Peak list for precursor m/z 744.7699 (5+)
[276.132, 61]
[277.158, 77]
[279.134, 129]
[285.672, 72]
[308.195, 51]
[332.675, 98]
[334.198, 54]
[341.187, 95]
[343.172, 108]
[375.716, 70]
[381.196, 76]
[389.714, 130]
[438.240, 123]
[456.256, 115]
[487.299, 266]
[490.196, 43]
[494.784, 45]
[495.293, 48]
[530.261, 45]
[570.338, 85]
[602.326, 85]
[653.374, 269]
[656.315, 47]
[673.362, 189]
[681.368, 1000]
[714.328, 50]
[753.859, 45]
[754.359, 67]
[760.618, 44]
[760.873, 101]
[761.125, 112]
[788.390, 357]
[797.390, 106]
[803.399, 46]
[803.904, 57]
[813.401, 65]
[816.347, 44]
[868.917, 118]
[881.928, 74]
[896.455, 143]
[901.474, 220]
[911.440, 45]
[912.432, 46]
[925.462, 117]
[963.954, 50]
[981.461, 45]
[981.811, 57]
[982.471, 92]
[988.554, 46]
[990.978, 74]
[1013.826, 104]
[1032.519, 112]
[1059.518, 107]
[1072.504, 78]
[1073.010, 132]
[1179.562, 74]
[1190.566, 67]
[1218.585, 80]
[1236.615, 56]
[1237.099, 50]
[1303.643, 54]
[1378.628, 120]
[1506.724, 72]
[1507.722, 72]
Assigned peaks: 681.368 = b6 | 788.390 = y7 | 653.374 = a6 | 487.299 = y4 | 901.474 = y8 | 673.362 = y6 | 1073.010 = y17++ iso1 | 389.714 = b7++ | 438.240 = b8++ | 1378.628 = y11 | 868.917 = y14++ | 925.462 = y15++ | 456.256 = b4 | 1032.519 = y9 | 343.172 = b3 | 1013.826 = y25+++ | 332.675 = b6-NH3++ | 341.187 = b6++ | 982.471 = y16-NH3++ | 602.326 = y5 | 1218.585 = y10 | 1072.504 = y17++ | 277.158 = b5++ | 381.196 = b7-NH3++ | 1179.562 = y19++ | 990.978 = y16++ | 1507.722 = y12 iso1 | 1506.724 = y12 | 754.359 = y12++ iso1 | 803.904 = y13++ iso1 | 308.195 = int. PPI | 803.399 = y13++ | 988.554 = b9 | 753.859 = y12++ | 911.440 = y22+++ | 494.784 = b9++ | 490.196 = int. C[Carbamidomethyl]TID
Match: GERLPQPPIC[Carbamidomethyl]TIDVYMIMVKC[Carbamidomethyl]WMIDADSRPK
How sure: 99%
Molecular formula: C163H263N43O46S5 | Precursor error: -0.9 ppm | Intensity explained: 72% | Protein match: Epidermal growth factor receptor (EGFR, P00533) | Organism: Homo sapiens | Measured neutral mass: 3718.813 Da

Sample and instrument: The sample is from Homo sapiens. Experimental condition: material: cells; treatment: EGF; extract: EGFR immunoprecipitate; method: AP-MS, Q Exactive. Proteins were subjected to digestion with trypsin. Dissociation method: HCD.